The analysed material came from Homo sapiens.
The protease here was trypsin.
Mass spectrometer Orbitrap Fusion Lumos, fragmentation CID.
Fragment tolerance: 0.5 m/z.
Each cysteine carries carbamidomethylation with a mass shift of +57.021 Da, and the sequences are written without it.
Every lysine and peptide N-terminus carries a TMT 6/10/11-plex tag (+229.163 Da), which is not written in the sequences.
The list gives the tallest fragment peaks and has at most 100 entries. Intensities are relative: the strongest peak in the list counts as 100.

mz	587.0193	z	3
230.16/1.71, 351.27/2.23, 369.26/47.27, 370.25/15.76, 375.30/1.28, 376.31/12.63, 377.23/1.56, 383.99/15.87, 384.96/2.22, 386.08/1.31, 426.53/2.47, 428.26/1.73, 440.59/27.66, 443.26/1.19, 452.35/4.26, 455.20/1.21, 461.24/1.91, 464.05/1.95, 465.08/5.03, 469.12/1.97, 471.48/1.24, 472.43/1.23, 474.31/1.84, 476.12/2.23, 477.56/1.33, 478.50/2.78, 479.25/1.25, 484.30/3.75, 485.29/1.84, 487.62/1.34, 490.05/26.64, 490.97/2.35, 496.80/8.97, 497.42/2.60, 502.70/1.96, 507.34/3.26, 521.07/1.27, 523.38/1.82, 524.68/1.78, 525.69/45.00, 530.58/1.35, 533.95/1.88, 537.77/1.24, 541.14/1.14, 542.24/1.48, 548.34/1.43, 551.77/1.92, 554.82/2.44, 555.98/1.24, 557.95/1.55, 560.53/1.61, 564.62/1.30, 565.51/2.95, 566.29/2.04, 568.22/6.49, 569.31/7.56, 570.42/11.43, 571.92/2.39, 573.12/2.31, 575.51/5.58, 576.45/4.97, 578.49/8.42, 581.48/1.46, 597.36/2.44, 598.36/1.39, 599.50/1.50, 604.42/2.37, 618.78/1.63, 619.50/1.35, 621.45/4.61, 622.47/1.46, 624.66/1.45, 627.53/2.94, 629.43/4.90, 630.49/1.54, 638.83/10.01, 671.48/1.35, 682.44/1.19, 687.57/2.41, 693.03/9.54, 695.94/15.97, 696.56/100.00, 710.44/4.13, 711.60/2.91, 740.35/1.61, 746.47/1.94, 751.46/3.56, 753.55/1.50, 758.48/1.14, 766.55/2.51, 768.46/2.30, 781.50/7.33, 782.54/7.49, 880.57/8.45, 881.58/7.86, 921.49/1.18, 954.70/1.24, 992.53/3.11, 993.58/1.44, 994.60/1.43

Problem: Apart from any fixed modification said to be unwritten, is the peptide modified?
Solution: Nope.

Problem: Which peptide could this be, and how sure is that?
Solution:
1) LASQHLVAILDPPR, probability 0.99

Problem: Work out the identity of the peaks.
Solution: y3-H2O = 351.27, y3 = 369.26, y3 13C = 370.25, b5(2+) = 383.99, b6(2+) or y8(2+) = 440.59, y4 = 484.30, b7(2+) = 490.05, y9(2+) = 497.42, b8(2+) = 525.69, y5 = 597.36, b4 = 629.43, b4 13C = 630.49, b10(2+) = 638.83, b11(2+) = 695.94, y6 = 710.44, b5 = 766.55, y7 = 781.50, y8 = 880.57

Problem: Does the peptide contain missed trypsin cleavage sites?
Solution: None present.

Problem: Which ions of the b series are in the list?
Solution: b4, b5, b7, b8, b10 and b11.

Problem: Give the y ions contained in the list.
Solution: y3, y4, y5, y6, y7, y8 and y9.

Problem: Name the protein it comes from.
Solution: tRNA (uracil-5-)-methyltransferase homolog A (TRMT2A, Q8IZ69), residues 500 to 513.